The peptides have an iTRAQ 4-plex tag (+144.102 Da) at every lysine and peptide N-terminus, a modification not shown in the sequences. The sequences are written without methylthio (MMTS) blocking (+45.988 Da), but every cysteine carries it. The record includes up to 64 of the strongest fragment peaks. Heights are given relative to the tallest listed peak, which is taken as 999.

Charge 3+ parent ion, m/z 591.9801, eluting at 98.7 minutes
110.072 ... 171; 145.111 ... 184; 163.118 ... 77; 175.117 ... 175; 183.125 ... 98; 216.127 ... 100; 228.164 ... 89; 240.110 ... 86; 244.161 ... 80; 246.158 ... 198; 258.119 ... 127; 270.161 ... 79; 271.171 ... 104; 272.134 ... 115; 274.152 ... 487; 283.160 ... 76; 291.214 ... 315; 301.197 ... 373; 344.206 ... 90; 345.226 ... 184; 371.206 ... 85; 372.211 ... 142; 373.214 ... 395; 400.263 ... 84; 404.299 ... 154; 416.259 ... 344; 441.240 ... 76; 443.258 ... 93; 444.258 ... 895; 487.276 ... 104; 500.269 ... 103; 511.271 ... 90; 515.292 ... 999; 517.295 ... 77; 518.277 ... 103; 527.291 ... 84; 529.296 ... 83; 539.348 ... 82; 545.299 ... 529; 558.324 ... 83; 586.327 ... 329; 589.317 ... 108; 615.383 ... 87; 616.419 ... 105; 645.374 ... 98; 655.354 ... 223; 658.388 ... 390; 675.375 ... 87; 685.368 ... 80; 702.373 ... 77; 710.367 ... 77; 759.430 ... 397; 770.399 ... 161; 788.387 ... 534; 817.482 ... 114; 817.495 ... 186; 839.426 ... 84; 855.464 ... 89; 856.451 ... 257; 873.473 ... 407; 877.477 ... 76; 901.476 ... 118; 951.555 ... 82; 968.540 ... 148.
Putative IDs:
1) EVAAASDLNTLEQIR	0.99
PTMs: only the fixed ones | Formula: C72[13C]3H128N21[15N]O27 | Explained intensity: 61% | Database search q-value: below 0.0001 | From protein: Phenylalanine--tRNA ligase alpha subunit (pheS, B5EN53) | Organism: Acidithiobacillus ferrooxidans
Annotated peaks:
515.292 b(4)
444.258 b(3)
788.387 b(7)
545.299 y(4)
274.152 b(1)
873.473 y(7)
759.430 y(6)
373.214 b(2)
658.388 y(5)
416.259 y(3)
586.327 b(5)
856.451 y(7)-17
655.354 b(6)-18
246.158 a(1)
345.226 a(2)
175.117 y(1)
968.540 y(8)-18
901.476 b(8)
271.171 y(2)-17
855.464 y(7)-18
371.206 y(6)-18^2+
527.291 y(4)-18

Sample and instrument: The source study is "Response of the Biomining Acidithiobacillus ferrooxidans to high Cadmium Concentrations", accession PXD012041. Organism: Acidithiobacillus ferrooxidans ATCC 53993. Experimental condition: strain: ATCC 53993; material: cells; itraq mix: control (114), adapted to 100 mM CdSO4 (115), 60 min shock in 75 mM CdSO4 (116). Proteins were subjected to digestion with trypsin. Acquisition was done on TripleTOF 5600.